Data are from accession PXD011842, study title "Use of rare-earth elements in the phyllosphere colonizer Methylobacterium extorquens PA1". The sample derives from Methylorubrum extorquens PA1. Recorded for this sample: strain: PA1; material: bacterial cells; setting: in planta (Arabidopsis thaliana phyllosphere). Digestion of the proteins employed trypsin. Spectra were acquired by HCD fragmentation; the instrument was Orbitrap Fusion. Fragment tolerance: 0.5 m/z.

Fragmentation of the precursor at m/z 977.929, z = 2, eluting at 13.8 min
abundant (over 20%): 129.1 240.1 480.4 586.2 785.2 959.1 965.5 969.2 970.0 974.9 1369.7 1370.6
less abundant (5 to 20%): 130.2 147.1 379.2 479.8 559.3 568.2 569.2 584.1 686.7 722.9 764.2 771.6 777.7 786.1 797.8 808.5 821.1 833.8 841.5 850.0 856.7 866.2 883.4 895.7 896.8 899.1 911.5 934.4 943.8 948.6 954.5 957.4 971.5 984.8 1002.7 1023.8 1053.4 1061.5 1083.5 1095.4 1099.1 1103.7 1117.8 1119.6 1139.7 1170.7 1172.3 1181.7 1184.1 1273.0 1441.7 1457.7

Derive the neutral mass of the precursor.
1953.843 Da, i.e. (m/z − 1.00728) × 2.

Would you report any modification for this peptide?
Yes, the peptide is modified: carbamidomethylation on C11.

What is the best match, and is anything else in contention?
1. EQEKAGQETAC[Carbamidomethyl]QDTMTK, probability 98%

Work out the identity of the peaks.
* 147.1 = y1 +K
* 379.2 = y3 +MT
* 480.4 = y4 +T
* 883.4 = y7 +C[Carbamidomethyl]QD
* 954.5 = y8 +A
* 1369.7 = y12
* 785.2 = y14^2 +KA
* 586.2 = b5
* 771.6 = b7 +GQ
* 129.1 = y1-18
* 240.1 = b2-18
* 1457.7 = b13-18
* 969.2 = precursor-18^2

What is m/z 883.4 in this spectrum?
The peak at m/z 883.4 comes from y7, that is, the last 7 residues (CQDTMTK), charge 1+.

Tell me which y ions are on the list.
y1, y3, y4, y7, y8, y12 and y14.